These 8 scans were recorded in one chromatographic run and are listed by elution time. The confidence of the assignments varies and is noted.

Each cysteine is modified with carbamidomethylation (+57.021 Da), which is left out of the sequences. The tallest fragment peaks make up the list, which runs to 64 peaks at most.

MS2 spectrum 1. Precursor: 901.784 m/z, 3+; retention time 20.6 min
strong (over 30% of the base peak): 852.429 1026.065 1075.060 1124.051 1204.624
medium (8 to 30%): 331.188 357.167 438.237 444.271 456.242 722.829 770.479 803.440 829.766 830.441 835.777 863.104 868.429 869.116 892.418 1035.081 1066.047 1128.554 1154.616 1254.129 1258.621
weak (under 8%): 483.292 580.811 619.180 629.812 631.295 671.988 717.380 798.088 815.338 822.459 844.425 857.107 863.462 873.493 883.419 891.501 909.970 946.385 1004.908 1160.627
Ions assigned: 1075.060 [y20-H3PO4^2], 1124.051 [y20^2], 1204.624 [y23-H3PO4^2], 1258.621 [y11], 868.429 [y24^3], 438.237 [b5-H2O], 456.242 [b5], 770.479 [y7], 629.812 [y11^2], 1160.627 [y11-H3PO4], 483.292 [internal PSLGK]
Rank 1: VPTSAPSLGKPNKS[Phospho]PHSS[Phospho]PTKLPSK selected as M+1
Probability: 45%
Other candidates: VPTSAPSLGKPNKS[Phospho]PHS[Phospho]SPTKLPSK selected as M+1 (10%); none of these (45%)
These differ only in where the modification sits.

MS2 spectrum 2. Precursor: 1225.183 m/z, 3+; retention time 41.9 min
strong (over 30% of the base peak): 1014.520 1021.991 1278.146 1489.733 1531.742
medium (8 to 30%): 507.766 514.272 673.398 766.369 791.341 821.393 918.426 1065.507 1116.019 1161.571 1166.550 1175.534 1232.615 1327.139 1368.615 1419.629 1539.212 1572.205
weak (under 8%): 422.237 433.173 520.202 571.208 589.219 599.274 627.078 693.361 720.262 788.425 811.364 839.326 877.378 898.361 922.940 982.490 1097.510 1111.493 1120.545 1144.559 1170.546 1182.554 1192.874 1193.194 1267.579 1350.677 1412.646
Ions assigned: 1531.742 [y14], 1014.520 [y9], 1021.991 [y19^2], 766.369 [y14^2], 507.766 [y9^2], 1232.615 [y11], 1368.615 [y26^2], 673.398 [y6], 1161.571 [y10], 1166.550 [y22^2], 1065.507 [y20^2], 1116.019 [y21^2], 821.393 [y15-H2O^2], 1144.559 [y10-NH3], 922.940 [y17^2], 1267.579 [y24^2], 788.425 [y7], 433.173 [b4-H2O], 839.326 [b8-H3PO4], 520.202 [b5-H2O]
Rank 1: TDSFSS[Phospho]MTSDSDTTSPTGQQPSDAFPEDSSKVPR selected as M+1
Probability: 25%
Other candidates: TDSFS[Phospho]SMTSDSDTTSPTGQQPSDAFPEDSSKVPR selected as M+1 (25%); TDS[Phospho]FSSMTSDSDTTSPTGQQPSDAFPEDSSKVPR selected as M+1 (20%); T[Phospho]DSFSSMTSDSDTTSPTGQQPSDAFPEDSSKVPR selected as M+1 (10%); none of these (20%)
These differ only in where the modification sits.

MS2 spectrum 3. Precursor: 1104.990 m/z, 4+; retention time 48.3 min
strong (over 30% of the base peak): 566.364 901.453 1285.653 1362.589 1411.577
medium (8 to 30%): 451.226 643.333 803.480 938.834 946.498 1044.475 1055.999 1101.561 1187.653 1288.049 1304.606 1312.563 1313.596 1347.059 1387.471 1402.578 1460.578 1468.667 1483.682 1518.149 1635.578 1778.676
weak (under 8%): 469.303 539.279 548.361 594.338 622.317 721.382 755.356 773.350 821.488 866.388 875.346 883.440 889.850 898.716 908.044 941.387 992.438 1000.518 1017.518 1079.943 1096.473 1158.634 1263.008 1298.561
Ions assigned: 901.453 [y8], 566.364 [y5], 1285.653 [y12], 803.480 [y8-H3PO4], 643.333 [y12^2], 451.226 [y8^2], 1101.561 [y10], 1288.049 [y23^2], 1000.518 [y9], 883.440 [y8-H2O], 1158.634 [b12-H3PO4], 594.338 [y12-H3PO4^2], 539.279 [internal PSTVPG]
Rank 1: VLPSISLS[Phospho]PGPQPPKS[Phospho]PGPHS[Phospho]EEEDEAEPSTVPGT[Phospho]PPPKK
Probability: 15%
Other candidates: VLPS[Phospho]ISLS[Phospho]PGPQPPKS[Phospho]PGPHSEEEDEAEPSTVPGT[Phospho]PPPKK (10%); VLPSIS[Phospho]LS[Phospho]PGPQPPKS[Phospho]PGPHSEEEDEAEPSTVPGT[Phospho]PPPKK (10%); VLPSIS[Phospho]LSPGPQPPKS[Phospho]PGPHS[Phospho]EEEDEAEPSTVPGT[Phospho]PPPKK (5%); none of these (60%)
These differ only in where the modification sits.

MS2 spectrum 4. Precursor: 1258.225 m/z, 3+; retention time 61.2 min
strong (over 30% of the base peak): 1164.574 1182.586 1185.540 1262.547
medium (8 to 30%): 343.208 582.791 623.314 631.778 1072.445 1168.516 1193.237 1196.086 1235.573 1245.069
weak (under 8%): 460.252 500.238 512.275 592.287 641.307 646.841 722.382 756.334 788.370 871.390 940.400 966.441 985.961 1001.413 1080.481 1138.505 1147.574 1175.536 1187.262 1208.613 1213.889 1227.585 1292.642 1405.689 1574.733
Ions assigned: 1185.540 [b10], 1164.574 [y12-H3PO4], 1262.547 [y12], 1072.445 [b9], 582.791 [y12-H3PO4^2], 1168.516 [b10-NH3], 343.208 [y3], 631.778 [y12^2], 1196.086 [y23-H3PO4^2], 1245.069 [y23^2], 1001.413 [b8], 646.841 [y13-H3PO4^2], 641.307 [b5], 756.334 [b6]
Rank 1: HNLFEDNMALPS[Phospho]ESVSSLTDLKPPTGSNQAS[Phospho]PAR selected as M+2
Probability: 15%
Other candidates: HNLFEDNMALPSES[Phospho]VSSLTDLKPPTGSNQAS[Phospho]PAR selected as M+2 (15%); HNLFEDNMALPSESVS[Phospho]SLTDLKPPTGSNQAS[Phospho]PAR selected as M+2 (15%); HNLFEDNMALPSESVSS[Phospho]LTDLKPPTGSNQAS[Phospho]PAR selected as M+2 (15%); none of these (40%)
These differ only in where the modification sits.

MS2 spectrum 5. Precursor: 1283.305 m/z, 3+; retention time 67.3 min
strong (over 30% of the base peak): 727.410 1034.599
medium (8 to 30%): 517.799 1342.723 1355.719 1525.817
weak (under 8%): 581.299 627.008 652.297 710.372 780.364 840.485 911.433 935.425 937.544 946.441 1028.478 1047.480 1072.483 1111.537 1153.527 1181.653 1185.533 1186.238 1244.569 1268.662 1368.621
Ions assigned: 1034.599 [y11], 727.410 [y8], 1355.719 [y14], 1342.723 [y27-H3PO4^2], 517.799 [y11^2], 1525.817 [y16], 937.544 [y10], 1181.653 [y12], 1047.480 [b10-H2O], 840.485 [y9], 710.372 [y8-NH3], 652.297 [b6], 780.364 [b7], 946.441 [b9-H2O]
Rank 1: FTSSQTQSPTPPKPPS[Phospho]PSFELGLSSFPPLPGAAGNLK selected as M+1
Probability: 50%
Other candidates: FTSSQTQSPTPPKPPSPS[Phospho]FELGLSSFPPLPGAAGNLK selected as M+1 (15%); FTSSQTQS[Phospho]PTPPKPPSPSFELGLSSFPPLPGAAGNLK selected as M+1 (15%); FTSSQTQSPT[Phospho]PPKPPSPSFELGLSSFPPLPGAAGNLK selected as M+1 (5%); none of these (15%)
These differ only in where the modification sits.

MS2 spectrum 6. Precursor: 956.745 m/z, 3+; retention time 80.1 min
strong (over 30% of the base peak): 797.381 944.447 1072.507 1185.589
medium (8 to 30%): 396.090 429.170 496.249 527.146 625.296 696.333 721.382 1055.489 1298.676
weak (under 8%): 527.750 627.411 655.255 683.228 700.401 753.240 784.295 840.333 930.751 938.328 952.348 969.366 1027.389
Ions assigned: 1072.507 [y9], 1185.589 [y10], 944.447 [y8], 797.381 [y7], 696.333 [y6], 496.249 [y4], 625.296 [y5], 1055.489 [y9-NH3], 429.170 [internal NAEN], 1298.676 [y11], 527.750 [y9-H2O^2]
Rank 1: S[Phospho]PM[Oxidation]MPENAENEGDALLQFTAEFSSR selected as M+1
Probability: 40%
Other candidates: S[Phospho]PMM[Oxidation]PENAENEGDALLQFTAEFSSR selected as M+1 (40%); none of these (20%)
These differ only in where the modification sits.

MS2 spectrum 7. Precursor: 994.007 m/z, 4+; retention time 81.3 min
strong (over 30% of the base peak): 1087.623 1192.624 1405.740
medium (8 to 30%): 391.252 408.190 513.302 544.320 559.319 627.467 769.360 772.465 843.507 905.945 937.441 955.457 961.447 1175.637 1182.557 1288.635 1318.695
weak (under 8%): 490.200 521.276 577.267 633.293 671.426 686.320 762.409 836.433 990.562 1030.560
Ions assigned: 1087.623 [y10], 1405.740 [y14], 1192.624 [y24^2], 544.320 [y10^2], 1318.695 [y13], 408.190 [b3], 772.465 [y7], 559.319 [internal PPPVPA], 843.507 [y8], 990.562 [y9], 671.426 [y6], 521.276 [b4]
Rank 1: YLMLPAPM[Oxidation]LGSAETPPPVPAPGS[Phospho]PVSGSSPFATQVGVIR selected as M+1
Probability: 40%
Other candidates: YLMLPAPM[Oxidation]LGSAET[Phospho]PPPVPAPGSPVSGSSPFATQVGVIR selected as M+1 (35%); YLMLPAPM[Oxidation]LGS[Phospho]AETPPPVPAPGSPVSGSSPFATQVGVIR selected as M+1 (15%)
These differ only in where the modification sits.

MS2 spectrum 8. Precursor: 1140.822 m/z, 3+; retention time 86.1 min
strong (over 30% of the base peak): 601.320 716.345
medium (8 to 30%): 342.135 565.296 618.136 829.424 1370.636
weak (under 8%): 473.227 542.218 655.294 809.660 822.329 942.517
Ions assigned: 601.320 [y5], 716.345 [y6], 1370.636 [y12-H3PO4], 829.424 [y7], 942.517 [y8]
Rank 1: LWTLSANDMEDDSMDLIDS[Phospho]DELLDPEDLK selected as M+2
Probability: 55%
Other candidates: none of these (45%)

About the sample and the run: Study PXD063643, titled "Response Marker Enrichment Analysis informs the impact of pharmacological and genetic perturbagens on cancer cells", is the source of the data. The sample under study is from Homo sapiens. This study builds and validates an enrichment method, Response Marker Enrichment Analysis, for inferring the effects of drugs on cancer cells from proteomics data. In this phosphoproteomics set, three acute myeloid leukaemia cell lines (P31/FUJ, MV4-11, HL-60) were treated with cytarabine for 2, 6 or 24 hours or left as controls, in triplicate, to build compound activity marker signatures. Recorded for this sample: strain: P31/FUJ; material: acute myeloid leukaemia cell line cells; health: acute myeloid leukaemia; treatment: cytarabine; dose: 2 µM; time: 24 h; extract: phosphopeptide enrichment (TiO2). Proteolysis: trypsin. Acquired on Q Exactive.